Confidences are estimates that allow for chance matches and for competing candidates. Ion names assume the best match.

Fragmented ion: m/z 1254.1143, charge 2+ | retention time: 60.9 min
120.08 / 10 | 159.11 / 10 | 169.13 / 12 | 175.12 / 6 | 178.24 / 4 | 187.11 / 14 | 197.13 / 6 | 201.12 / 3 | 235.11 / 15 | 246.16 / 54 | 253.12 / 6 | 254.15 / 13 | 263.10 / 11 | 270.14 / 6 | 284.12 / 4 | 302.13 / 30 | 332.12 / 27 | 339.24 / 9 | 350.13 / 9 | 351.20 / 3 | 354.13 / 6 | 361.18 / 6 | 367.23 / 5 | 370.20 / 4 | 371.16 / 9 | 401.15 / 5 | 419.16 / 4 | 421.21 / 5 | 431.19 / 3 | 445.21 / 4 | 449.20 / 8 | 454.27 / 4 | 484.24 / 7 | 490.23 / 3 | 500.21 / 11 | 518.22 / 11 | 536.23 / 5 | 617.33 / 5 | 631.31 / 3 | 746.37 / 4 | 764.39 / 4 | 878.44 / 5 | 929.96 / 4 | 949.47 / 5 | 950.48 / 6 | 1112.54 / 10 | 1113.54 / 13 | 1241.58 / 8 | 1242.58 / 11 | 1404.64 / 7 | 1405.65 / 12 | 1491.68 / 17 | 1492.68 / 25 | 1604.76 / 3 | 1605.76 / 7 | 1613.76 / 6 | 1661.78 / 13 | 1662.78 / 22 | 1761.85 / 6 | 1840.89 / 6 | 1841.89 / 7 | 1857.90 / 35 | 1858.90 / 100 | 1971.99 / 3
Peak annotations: none made
Candidate: no reliable match
Neutral mass: 2506.214 Da

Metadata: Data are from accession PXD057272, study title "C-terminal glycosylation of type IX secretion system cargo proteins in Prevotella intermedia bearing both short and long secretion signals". The sample was obtained from Prevotella intermedia ATCC 25611 = DSM 20706. The sample: strain: ATCC 25611; medium: brain-heart infusion and tryptic soy broth with hemin, vitamin K and cysteine; time: 24 h growth. Protease: trypsin. Instrument = Orbitrap Fusion Lumos.